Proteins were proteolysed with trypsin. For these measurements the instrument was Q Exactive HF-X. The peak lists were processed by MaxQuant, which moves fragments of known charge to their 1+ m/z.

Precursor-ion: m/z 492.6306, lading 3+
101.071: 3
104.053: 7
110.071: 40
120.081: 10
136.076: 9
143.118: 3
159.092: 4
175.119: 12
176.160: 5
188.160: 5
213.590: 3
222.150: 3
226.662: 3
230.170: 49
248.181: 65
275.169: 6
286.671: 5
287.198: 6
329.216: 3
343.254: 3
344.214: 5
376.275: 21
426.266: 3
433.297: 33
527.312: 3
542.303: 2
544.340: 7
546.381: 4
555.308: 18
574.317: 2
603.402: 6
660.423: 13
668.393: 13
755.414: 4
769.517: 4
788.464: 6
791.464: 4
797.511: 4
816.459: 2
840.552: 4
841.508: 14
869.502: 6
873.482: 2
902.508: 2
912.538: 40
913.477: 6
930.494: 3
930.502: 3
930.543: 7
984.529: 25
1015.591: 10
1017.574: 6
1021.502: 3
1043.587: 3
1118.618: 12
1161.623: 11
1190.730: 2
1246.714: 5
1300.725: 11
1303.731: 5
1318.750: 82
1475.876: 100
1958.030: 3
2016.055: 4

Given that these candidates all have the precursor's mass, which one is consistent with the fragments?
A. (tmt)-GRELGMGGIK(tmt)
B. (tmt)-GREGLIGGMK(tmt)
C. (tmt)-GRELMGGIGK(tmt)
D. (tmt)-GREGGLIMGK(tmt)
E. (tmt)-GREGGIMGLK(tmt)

Candidate C: (tmt)-GRELMGGIGK(tmt). Series b and y, matched ions: 8 for A, 4 for B, 12 for C, 6 for D and 5 for E.

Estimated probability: 99%
Assignments:
- y1, 376.275
- y2, 433.297
- y3, 546.381
- y4, 603.402
- y5, 660.423
- y6, 791.464
- b2++, 222.150
- b3++, 286.671
- b5, 816.459
- b6, 873.482
- b7, 930.502
- b8, 1043.587
- b2-NH3, 426.266
- b3-NH3, 555.308
- b4-NH3, 668.393
- b7-NH3, 913.477
- a3, 544.340
- a5, 788.464
- a7, 902.508
- a8, 1015.591
- prec, 1475.876
- imm M, 104.053
- tag ion, 230.170